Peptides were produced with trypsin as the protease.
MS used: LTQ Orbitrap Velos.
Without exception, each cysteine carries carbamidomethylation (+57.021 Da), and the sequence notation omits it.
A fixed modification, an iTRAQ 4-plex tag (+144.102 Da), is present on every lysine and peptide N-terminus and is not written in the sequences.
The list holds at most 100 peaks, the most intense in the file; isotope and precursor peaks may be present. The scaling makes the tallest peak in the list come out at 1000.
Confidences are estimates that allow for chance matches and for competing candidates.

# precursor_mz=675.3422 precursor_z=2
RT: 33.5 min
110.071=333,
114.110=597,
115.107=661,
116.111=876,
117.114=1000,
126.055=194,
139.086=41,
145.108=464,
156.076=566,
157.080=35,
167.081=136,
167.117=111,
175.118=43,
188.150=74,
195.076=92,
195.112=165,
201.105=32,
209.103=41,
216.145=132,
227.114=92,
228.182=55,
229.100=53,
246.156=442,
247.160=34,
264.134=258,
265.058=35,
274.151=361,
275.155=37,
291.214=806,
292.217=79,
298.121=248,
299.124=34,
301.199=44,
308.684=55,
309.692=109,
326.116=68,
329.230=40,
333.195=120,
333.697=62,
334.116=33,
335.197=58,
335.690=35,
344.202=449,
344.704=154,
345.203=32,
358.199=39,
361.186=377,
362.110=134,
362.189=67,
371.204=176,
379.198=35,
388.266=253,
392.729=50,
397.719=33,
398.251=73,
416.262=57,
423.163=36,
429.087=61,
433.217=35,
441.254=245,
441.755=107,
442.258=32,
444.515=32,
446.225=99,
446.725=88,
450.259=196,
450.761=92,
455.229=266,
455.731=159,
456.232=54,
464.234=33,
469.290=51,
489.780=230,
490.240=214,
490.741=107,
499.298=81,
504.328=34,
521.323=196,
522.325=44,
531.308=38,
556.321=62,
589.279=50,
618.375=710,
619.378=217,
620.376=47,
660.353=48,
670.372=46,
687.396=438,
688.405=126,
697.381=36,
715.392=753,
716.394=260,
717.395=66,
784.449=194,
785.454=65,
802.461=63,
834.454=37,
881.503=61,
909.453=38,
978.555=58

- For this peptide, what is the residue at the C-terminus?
  Residue: lysine (K).

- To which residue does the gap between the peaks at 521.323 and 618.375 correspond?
  The match is proline (P): gap 97.052, residue mass 97.053.

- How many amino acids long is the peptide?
  Its length is 9 residues.

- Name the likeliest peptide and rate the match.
  EPPPS(+79.97)PMVK (99%)

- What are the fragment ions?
    291.214 y1
  521.323 y3
  618.375 y4
  309.692 y4++
  490.240 y7++
  274.151 b1
  371.204 b2
  687.396 y5-H3PO4
  344.202 y5-H3PO4++
  784.449 y6-H3PO4
  392.729 y6-H3PO4++
  881.503 y7-H3PO4
  441.254 y7-H3PO4++
  978.555 y8-H3PO4
  489.780 y8-H3PO4++
  246.156 a1
  167.117 internal-PP-CO
  195.112 internal-PP
  201.105 internal-PM-CO
  229.100 internal-PM
  265.058 internal-PS(+79.97)
  362.110 internal-PPS(+79.97)
  145.108 tag ion
  114.110 tag reporter
  115.107 tag reporter
  116.111 tag reporter
  117.114 tag reporter
  247.160 a1 isotope
  275.155 b1 isotope
  292.217 y1 isotope
  344.704 y5-H3PO4++ isotope
  345.203 y5-H3PO4++ 2nd isotope
  441.755 y7-H3PO4++ isotope
  442.258 y7-H3PO4++ 2nd isotope
  490.741 y7++ isotope
  522.325 y3 isotope
  619.378 y4 isotope
  620.376 y4 2nd isotope
  688.405 y5-H3PO4 isotope
  785.454 y6-H3PO4 isotope